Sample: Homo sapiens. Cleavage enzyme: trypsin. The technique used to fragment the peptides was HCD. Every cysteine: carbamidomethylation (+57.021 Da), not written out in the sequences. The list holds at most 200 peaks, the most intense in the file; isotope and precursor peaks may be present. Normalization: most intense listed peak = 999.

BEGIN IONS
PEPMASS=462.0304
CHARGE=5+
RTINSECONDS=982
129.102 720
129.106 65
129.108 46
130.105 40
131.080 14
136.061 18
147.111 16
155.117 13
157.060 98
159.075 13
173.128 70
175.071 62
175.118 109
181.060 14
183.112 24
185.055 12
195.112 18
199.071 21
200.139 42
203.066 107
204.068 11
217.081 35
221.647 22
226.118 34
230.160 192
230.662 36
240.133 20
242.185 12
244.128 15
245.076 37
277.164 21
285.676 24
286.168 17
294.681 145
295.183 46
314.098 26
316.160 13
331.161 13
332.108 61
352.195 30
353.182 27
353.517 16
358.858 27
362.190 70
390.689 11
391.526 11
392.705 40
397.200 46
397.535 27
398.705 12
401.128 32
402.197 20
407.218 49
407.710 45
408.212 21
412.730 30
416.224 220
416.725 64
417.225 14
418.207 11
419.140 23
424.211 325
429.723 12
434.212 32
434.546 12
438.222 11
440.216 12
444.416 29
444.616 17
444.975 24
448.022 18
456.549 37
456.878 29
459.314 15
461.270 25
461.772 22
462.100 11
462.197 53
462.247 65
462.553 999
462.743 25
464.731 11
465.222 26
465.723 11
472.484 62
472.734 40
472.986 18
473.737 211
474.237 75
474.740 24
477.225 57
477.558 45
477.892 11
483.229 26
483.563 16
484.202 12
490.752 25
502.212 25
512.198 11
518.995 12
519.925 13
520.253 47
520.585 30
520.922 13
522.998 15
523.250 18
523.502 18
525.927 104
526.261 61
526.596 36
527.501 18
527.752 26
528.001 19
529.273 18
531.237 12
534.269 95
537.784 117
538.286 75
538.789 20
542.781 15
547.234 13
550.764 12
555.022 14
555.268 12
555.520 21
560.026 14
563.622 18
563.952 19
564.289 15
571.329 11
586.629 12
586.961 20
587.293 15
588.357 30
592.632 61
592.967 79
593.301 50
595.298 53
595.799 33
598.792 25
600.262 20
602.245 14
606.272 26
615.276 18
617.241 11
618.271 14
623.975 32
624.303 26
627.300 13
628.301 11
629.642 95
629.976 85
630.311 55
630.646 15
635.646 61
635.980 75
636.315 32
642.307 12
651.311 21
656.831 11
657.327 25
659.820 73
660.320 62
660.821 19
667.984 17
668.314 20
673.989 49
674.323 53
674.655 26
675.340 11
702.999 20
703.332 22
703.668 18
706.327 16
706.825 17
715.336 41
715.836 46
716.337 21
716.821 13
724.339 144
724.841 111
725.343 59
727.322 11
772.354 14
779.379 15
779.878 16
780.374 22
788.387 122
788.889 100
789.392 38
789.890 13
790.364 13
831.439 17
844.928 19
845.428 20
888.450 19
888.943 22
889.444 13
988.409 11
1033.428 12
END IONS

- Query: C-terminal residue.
  It is arginine (R).

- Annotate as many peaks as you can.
  175.118 = y1+ +R, 459.314 = y3+ +KR, 230.160 = y3++, 588.357 = y4+ +E, 294.681 = y4++, 352.195 = y5++ +D, 831.439 = y6+ +Q, 416.224 = y6++, 473.737 = y7++ +D, 316.160 = y7+++, 537.784 = y8++ +K, 358.858 = y8+++, 595.298 = y9++ +D, 397.200 = y9+++, 659.820 = y10++ +E, 440.216 = y10+++, 724.339 = y11++ +E, 483.229 = y11+++, 788.387 = y12++ +K, 525.927 = y12+++, 844.928 = y13++ +I, 563.622 = y13+++, 888.450 = y14++ +S, 592.632 = y14+++, 635.646 = y15+++ +E, 673.989 = y16+++ +D, 702.999 = y17+++ +S, 200.139 = b2+ +AK, 402.197 = b4+ +SD, 531.237 = b5+ +E, 618.271 = b6+ +S, 221.647 = y3-NH3++, 571.329 = y4-NH3+, 285.676 = y4-H2O++, 286.168 = y4-NH3++, 407.218 = y6-H2O++, 407.710 = y6-NH3++, 464.731 = y7-H2O++, 465.222 = y7-NH3++, 529.273 = y8-NH3++, 651.311 = y10-NH3++, 715.336 = y11-H2O++, 779.379 = y12-H2O++, 779.878 = y12-NH3++, 183.112 = b2-NH3+, 600.262 = b6-H2O+, 175.071 = internal-SD-CO, 185.055 = internal-SD-H2O, 199.071 = internal-ES-H2O, 203.066 = internal-SD, 217.081 = internal-ES, 242.185 = internal-IK, 244.128 = internal-DK, 245.076 = internal-DE, 314.098 = internal-SDE-H2O, 331.161 = internal-KSD, 332.108 = internal-SDE, 419.140 = internal-SDES, 502.212 = internal-KEED, 204.068 = internal-SD iso1, 230.662 = y3++ iso1, 295.183 = y4++ iso1, 397.535 = y9+++ iso1, 408.212 = y6-NH3++ iso1, 416.725 = y6++ iso1, 417.225 = y6++ iso2, 465.723 = y7-NH3++ iso1, 474.237 = y7++ iso1, 474.740 = y7++ iso2, 483.563 = y11+++ iso1, 526.261 = y12+++ iso1, 526.596 = y12+++ iso2, 538.286 = y8++ iso1, 538.789 = y8++ iso2, 563.952 = y13+++ iso1, 564.289 = y13+++ iso2, 592.967 = y14+++ iso1, 593.301 = y14+++ iso2, 595.799 = y9++ iso1, 635.980 = y15+++ iso1, 636.315 = y15+++ iso2, 660.320 = y10++ iso1, 660.821 = y10++ iso2, 674.323 = y16+++ iso1, 674.655 = y16+++ iso2, 703.332 = y17+++ iso1, 703.668 = y17+++ iso2, 715.836 = y11-H2O++ iso1, 716.337 = y11-H2O++ iso2, 724.841 = y11++ iso1, 725.343 = y11++ iso2, 780.374 = y12-NH3++ iso1, 788.889 = y12++ iso1, 789.392 = y12++ iso2, 789.890 = y12++ iso3, 845.428 = y13++ iso1

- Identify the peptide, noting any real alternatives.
  1. AKSDESIKEEDKDQDEKRR: 0.99

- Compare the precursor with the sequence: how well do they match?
  The calculated value is m/z 462.0302, and the resulting error is +0.4 ppm.